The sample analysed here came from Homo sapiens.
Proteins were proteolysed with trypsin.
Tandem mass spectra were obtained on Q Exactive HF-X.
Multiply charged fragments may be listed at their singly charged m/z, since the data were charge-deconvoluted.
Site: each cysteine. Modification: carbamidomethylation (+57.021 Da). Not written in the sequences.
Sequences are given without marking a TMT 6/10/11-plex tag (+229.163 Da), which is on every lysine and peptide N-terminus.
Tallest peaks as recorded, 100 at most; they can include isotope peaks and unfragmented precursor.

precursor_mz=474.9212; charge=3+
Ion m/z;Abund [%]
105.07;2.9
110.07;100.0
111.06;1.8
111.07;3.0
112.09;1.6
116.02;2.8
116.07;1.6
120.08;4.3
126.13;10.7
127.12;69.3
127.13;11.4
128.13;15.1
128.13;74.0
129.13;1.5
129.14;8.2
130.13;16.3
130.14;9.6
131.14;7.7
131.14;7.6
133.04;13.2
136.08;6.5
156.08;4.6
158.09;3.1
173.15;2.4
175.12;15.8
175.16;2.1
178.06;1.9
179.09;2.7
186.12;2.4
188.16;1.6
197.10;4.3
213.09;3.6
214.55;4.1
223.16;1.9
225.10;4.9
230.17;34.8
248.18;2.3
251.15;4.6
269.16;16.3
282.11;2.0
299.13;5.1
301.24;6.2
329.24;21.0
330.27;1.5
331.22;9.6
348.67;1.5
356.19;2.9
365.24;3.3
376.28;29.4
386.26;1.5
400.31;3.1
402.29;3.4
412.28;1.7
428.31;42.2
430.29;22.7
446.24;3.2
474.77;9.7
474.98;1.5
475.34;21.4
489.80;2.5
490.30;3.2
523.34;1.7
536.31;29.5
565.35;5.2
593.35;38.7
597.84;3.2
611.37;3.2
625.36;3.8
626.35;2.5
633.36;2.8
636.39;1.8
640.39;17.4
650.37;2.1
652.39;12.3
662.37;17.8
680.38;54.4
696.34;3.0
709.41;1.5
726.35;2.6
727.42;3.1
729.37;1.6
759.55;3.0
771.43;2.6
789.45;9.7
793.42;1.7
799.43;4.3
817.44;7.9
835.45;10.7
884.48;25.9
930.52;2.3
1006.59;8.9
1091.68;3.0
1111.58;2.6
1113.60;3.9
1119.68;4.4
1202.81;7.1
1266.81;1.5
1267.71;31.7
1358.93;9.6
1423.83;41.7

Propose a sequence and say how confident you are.
VVPDSCCK
Confidence in the match: 0.99

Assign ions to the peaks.
376.28 = y1+, 536.31 = y2+, 696.34 = y3+, 348.67 = y3++, 329.24 = b1+, 428.31 = b2+, 640.39 = b4+, 727.42 = b5+, 709.41 = b5-H2O+, 301.24 = a1+, 400.31 = a2+, 133.04 = imm. C(cam), 230.17 = intact tag, 126.13 = tag reporter, 127.12 = tag reporter, 127.13 = tag reporter, 128.13 = tag reporter, 128.13 = tag reporter, 129.13 = tag reporter, 129.14 = tag reporter, 130.13 = tag reporter, 130.14 = tag reporter, 131.14 = tag reporter, 131.14 = tag reporter

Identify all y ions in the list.
y1, y2 and y3.

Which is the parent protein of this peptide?
CD151 antigen (CD151, P48509), residues 179 to 186.

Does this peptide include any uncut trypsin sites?
Count: 0.

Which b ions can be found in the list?
b1, b2, b4 and b5.